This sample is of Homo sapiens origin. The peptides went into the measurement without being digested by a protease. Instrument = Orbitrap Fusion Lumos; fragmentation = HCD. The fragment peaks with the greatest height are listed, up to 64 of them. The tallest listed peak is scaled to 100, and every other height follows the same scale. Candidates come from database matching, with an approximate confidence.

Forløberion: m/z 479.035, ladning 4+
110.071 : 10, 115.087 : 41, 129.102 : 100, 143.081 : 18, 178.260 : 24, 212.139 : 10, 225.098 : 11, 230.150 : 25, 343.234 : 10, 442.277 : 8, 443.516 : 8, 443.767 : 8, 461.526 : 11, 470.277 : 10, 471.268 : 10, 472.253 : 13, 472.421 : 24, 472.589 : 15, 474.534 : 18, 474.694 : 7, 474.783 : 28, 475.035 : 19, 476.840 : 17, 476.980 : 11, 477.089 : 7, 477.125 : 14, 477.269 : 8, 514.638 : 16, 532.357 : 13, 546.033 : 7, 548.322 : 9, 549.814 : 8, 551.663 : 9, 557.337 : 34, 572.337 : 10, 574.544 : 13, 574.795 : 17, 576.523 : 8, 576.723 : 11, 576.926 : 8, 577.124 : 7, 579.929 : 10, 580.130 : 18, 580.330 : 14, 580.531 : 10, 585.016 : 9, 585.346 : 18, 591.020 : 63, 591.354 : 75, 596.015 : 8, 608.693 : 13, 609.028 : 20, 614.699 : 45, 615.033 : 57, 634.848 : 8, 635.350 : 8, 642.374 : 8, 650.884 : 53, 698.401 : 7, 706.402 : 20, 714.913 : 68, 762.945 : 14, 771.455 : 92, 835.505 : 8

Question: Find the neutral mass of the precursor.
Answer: Neutral mass = 4 × (m/z − 1.00728) = 1912.111 Da.

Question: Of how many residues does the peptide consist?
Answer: Residues: 17.

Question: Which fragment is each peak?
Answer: {"532.357": "y4", "650.884": "y11++", "714.913": "y12++", "771.455": "y13++", "514.638": "y13+++", "835.505": "y14++", "557.337": "y14+++", "591.020": "y15+++", "443.516": "y15++++", "614.699": "y16+++", "143.081": "b2", "634.848": "b12++", "129.102": "y1-H2O", "642.374": "y11-NH3++", "706.402": "y12-NH3++", "762.945": "y13-NH3++", "115.087": "a2", "474.534": "precursor-H2O++++", "474.783": "precursor-NH3++++", "212.139": "internal-TK-H2O", "230.150": "internal-TK", "343.234": "internal-TKI", "110.071": "H immonium", "443.767": "y15++++ 13C", "475.035": "precursor-NH3++++ 13C", "591.354": "y15+++ 13C", "615.033": "y16+++ 13C", "635.350": "b12++ 13C"}

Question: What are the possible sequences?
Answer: AATKIQASFRGHITRKK [99%]